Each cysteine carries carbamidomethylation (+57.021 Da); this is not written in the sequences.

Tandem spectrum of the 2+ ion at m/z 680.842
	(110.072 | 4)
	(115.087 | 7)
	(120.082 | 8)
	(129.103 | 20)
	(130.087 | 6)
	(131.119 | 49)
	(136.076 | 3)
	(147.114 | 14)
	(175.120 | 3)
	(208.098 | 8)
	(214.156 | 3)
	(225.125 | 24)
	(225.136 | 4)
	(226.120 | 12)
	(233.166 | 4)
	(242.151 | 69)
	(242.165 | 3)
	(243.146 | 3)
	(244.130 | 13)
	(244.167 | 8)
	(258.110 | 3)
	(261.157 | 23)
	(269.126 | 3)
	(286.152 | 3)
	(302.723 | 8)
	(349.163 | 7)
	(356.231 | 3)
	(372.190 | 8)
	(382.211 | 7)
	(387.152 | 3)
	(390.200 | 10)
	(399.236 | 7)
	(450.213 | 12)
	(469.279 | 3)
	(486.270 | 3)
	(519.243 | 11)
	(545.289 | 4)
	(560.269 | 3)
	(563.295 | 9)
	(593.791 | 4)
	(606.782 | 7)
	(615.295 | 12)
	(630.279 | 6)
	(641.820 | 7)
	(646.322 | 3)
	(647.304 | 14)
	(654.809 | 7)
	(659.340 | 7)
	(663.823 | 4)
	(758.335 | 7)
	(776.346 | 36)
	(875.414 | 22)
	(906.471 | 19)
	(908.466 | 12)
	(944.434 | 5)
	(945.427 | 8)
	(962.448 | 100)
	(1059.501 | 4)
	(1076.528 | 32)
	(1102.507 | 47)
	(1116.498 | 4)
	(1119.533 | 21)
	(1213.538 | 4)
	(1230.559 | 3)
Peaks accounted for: 129.103 y1-H2O, 130.087 y1-NH3, 147.114 y1, 214.156 a2, 225.125 b2-NH3, 242.151 b2, 243.146 y2-H2O, 244.130 y2-NH3, 258.110 internal EQ, 261.157 y2, 286.152 internal QR(cit), 372.190 y3-H2O, 382.211 b3-NH3, 387.152 internal EQE, 390.200 y3, 399.236 b3, 486.270 b4, 519.243 y4, 560.269 y9 2+, 615.295 y10-H2O 2+, 630.279 y5-NH3, 647.304 y5, 758.335 y6-H2O, 776.346 y6, 875.414 y7, 944.434 y8-H2O, 945.427 y8-NH3, 962.448 y8, 1102.507 y9-NH3, 1119.533 y9, 1230.559 y10-NH3
Ranked matches:
1) LQR(cit)SVEQEENK (0.99)
Modified residues: citrullination on R3; Bond coverage: 9 of 10; Taxon: Homo sapiens; Neutral mass: 1359.669 Da; Order not shown by the fragments: L1-Q2

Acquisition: The biological source of the sample is Homo sapiens. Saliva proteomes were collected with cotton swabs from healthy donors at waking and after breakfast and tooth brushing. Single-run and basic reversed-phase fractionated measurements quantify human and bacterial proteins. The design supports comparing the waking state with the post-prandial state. The sample: material: saliva; clinical group: healthy. The digesting enzyme was trypsin. The experiment used HCD for fragmentation.